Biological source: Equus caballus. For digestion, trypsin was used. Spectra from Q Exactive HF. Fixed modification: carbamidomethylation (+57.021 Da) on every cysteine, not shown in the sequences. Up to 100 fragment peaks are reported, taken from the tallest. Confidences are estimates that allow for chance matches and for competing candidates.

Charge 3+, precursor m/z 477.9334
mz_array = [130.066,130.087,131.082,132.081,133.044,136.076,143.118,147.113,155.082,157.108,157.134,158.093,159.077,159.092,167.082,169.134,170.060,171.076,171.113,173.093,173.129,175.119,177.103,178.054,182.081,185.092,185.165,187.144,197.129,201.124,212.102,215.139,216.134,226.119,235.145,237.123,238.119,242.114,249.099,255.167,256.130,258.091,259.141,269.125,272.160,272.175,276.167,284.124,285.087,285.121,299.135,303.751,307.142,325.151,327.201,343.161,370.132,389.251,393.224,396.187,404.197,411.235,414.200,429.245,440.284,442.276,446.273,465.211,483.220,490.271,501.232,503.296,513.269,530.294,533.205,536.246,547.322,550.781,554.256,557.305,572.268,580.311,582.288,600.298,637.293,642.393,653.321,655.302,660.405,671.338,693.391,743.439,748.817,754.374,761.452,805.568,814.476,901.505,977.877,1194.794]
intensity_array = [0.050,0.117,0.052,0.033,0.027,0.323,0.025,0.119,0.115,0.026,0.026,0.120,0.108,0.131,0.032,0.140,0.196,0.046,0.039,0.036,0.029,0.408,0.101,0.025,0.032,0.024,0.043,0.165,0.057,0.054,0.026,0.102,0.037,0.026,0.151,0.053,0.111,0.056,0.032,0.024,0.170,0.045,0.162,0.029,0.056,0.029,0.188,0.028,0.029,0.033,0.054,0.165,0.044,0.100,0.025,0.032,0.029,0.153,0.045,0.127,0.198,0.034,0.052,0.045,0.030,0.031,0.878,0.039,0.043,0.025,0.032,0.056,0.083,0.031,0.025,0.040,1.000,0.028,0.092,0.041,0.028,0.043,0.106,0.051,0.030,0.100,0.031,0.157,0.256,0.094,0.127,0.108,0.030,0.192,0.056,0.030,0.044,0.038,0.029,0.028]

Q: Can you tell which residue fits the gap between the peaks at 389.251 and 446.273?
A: Subtraction gives 57.022, which matches the residue mass of glycine (G) (57.021).

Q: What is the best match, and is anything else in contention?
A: VPGTSASATLTGLTR
Estimated confidence: 0.99

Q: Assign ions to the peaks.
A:
  131.08 int. GT-CO
  143.12 int. GL-CO
  155.08 int. PG
  157.11 y1-H2O
  158.09 y1-NH3
  159.08 int. GT
  169.13 a2
  171.11 int. GL
  173.09 int. AT
  175.12 y1
  187.14 int. TL-CO
  197.13 b2
  215.14 int. TL
  238.12 int. PGT-H2O
  256.13 int. PGT
  259.14 y2-NH3
  272.16 int. LTG
  276.17 y2
  343.16 int. PGTS
  389.25 y3
  414.20 int. PGTSA
  429.25 y4-NH3
  446.27 y4
  501.23 int. PGTSAS
  513.27 b6
  530.29 y5-NH3
  547.32 y5
  582.29 b7-H2O
  600.30 b7
  642.39 y6-H2O
  653.32 b8-H2O
  660.41 y6
  671.34 b8
  743.44 y7-H2O
  754.37 b9-H2O
  761.45 y7
  814.48 y8-H2O
  901.51 y9-H2O

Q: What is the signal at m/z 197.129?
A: The signal at m/z 197.129 corresponds to b2, namely the first 2 residues (VP), charge 1+.